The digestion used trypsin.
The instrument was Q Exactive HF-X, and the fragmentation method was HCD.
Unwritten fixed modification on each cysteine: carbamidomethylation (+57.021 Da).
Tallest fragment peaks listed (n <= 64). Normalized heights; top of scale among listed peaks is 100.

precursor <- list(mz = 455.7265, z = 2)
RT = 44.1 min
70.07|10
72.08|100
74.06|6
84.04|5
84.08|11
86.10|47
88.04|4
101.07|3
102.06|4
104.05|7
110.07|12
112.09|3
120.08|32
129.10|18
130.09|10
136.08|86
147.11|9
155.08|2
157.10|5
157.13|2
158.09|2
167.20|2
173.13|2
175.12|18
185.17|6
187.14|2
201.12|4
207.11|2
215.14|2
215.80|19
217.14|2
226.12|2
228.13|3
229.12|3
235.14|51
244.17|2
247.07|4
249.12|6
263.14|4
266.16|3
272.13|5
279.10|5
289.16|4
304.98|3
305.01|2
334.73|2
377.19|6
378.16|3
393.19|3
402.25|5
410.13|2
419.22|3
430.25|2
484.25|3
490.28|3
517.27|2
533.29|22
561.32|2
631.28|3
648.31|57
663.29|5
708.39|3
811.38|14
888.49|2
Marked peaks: [(175.12, "y1 +R"), (289.16, "y2 +N"), (402.25, "y3 +L"), (533.29, "y4 +M"), (648.31, "y5 +D"), (811.38, "y6 +Y"), (263.14, "b2 +VY"), (378.16, "b3 +D"), (158.09, "y1-NH3"), (272.13, "y2-NH3"), (631.28, "y5-NH3"), (235.14, "a2"), (228.13, "int(LN)"), (247.07, "int(DM)"), (279.10, "int(YD)"), (410.13, "int(YDM)"), (72.08, "immonium V"), (86.10, "immonium L/I"), (88.04, "immonium D"), (104.05, "immonium M"), (112.09, "immonium R-NH3"), (136.08, "immonium Y")]
Candidate: VYDMLNR
Probability: 99%
Close rivals: none in contention
Molecular formula: C39H63N11O12S; Monoisotopic mass: 909.4378 Da; Mass error: +0.7 ppm; Bonds covered: 6 of 6